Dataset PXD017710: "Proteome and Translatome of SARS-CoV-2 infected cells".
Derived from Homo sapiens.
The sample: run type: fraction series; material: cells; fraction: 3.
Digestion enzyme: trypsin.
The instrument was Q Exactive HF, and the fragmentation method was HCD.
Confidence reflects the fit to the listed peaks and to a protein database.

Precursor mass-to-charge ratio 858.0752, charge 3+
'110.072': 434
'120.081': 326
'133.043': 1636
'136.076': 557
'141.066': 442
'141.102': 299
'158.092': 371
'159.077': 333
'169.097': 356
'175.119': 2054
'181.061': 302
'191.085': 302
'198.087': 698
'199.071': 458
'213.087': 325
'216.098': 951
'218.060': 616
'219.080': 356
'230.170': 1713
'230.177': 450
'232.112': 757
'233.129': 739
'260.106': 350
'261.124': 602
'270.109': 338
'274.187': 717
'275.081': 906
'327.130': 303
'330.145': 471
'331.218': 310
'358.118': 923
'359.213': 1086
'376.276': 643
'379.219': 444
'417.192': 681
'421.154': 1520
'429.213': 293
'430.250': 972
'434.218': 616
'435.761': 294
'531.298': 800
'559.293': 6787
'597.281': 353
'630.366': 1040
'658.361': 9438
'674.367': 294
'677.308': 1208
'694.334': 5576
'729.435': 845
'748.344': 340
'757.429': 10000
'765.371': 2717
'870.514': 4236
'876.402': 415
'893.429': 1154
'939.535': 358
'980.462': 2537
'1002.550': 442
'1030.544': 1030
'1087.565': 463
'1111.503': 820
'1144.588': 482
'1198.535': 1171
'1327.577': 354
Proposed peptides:
* (+229.16)-EAEVVLC(+57.02)GGTESMSQAPYC(+57.02)VR | 0.99
PTMs: a TMT 6/10/11-plex tag on the N-terminus, carbamidomethylation on C7 and carbamidomethylation on C19 | Theoretical neutral mass: 2571.1970 Da | Precursor mass error: +2.6 ppm | Explained intensity: 92% | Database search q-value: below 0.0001 | Protein match: 3-ketoacyl-CoA thiolase, mitochondrial (ACAA2, P42765) | Position in protein: 110-130 | Organism: Homo sapiens | Neutral mass: 2571.204 Da | Stretches of unproven order: none
Marked peaks: 757.43 is b5, 658.36 is b4, 559.29 is b3, 694.33 is y5, 870.51 is b6, 765.37 is y6, 980.46 is y8, 175.12 is y1, 230.17 is tag ion, 133.04 is imm C(cam), 421.15 is int. PYC(+57.02), 677.31 is y5-NH3, 1198.54 is y10, 893.43 is y7, 359.21 is b1, 630.37 is a4, 1030.54 is b7, 430.25 is b2, 216.10 is int. SQ, 275.08 is int. C(+57.02)GG, 729.44 is a5, 1111.50 is y9, 531.30 is a3, 232.11 is int. C(+57.02)V-CO, 233.13 is int. PY-CO, 274.19 is y2, 198.09 is int. SQ-H2O, 417.19 is y3-NH3, 218.06 is int. C(+57.02)G, 434.22 is y3, 261.12 is int. PY, 136.08 is imm Y, 1144.59 is b9, 1087.57 is b8, 141.07 is int. GT-H2O, 1002.55 is a7, 876.40 is y7-NH3, 158.09 is y1-NH3, 169.10 is int. AP, 219.08 is int. SM, 1327.58 is y11, 597.28 is y4, 260.11 is int. C(+57.02)V, 748.34 is y6-NH3, 159.08 is int. GT, 331.22 is a1, 191.09 is int. SM-CO, 141.10 is int. AP-CO